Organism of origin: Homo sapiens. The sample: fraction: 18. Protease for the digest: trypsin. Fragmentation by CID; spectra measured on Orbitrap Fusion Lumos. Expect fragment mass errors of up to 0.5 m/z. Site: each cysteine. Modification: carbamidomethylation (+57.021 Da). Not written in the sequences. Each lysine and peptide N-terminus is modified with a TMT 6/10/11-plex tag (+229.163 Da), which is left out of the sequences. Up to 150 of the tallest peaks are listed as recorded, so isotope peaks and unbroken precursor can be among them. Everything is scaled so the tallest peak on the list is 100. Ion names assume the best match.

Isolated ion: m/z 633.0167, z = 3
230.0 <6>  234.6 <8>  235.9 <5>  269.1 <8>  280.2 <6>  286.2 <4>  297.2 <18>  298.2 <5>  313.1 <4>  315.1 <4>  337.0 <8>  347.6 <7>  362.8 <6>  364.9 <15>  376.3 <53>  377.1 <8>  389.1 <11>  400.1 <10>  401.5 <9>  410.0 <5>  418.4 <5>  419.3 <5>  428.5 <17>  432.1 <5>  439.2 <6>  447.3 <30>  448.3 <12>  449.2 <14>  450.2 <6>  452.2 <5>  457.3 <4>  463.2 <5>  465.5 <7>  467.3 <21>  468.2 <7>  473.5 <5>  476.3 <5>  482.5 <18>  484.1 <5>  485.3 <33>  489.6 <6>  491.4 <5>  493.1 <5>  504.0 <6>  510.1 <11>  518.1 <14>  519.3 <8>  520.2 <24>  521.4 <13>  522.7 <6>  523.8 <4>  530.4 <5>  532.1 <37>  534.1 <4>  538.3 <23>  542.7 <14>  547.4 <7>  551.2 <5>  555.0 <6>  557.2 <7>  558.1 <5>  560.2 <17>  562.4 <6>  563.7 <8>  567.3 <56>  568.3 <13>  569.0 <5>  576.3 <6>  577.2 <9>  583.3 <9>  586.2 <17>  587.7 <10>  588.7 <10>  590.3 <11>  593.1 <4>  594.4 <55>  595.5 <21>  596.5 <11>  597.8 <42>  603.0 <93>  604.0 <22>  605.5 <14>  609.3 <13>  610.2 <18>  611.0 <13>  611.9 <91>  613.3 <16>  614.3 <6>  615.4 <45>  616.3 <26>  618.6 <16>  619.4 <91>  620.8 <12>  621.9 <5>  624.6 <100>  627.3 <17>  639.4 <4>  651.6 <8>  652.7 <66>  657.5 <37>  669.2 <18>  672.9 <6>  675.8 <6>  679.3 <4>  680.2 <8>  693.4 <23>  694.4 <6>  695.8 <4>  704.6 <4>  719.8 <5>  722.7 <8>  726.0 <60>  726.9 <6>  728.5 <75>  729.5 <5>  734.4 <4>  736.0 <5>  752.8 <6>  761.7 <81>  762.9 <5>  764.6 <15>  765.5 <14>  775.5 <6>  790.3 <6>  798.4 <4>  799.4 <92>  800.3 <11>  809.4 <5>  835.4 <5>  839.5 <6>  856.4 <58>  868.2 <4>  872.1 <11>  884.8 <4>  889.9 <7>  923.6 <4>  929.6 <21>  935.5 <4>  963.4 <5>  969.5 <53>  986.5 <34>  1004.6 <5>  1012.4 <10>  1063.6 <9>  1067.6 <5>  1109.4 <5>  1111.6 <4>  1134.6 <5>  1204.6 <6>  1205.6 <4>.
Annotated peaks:
376.3 → y1
447.3 → y2
594.4 → y3
693.4 → y4
764.6 → y5
1134.6 → y9
963.4 → b6
482.5 → b6(2+)
532.1 → b7(2+)
567.3 → b8(2+)
1204.6 → b9
603.0 → b9(2+)
652.7 → b10(2+)
726.0 → b11(2+)
761.7 → b12(2+)
576.3 → y3-H2O
627.3 → precursor-H2O(3+)
448.3 → y2 iso1
595.5 → y3 iso1
694.4 → y4 iso1
1205.6 → b9 iso1
Peptide call: M[Oxidation]LLCEAVAAVM[Oxidation]AK (confidence 0.90)
Formula: C76[13C]8H147N17[15N]2O23S3
Calculated monoisotopic mass: 1896.0288 Da
Precursor mass error: -0.3 ppm
Intensity explained: 28%
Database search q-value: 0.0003
Protein match: Arginine--tRNA ligase, cytoplasmic (RARS1, P54136)
Taxon: Homo sapiens
Order not shown by the fragments: M1-C4, E5-A6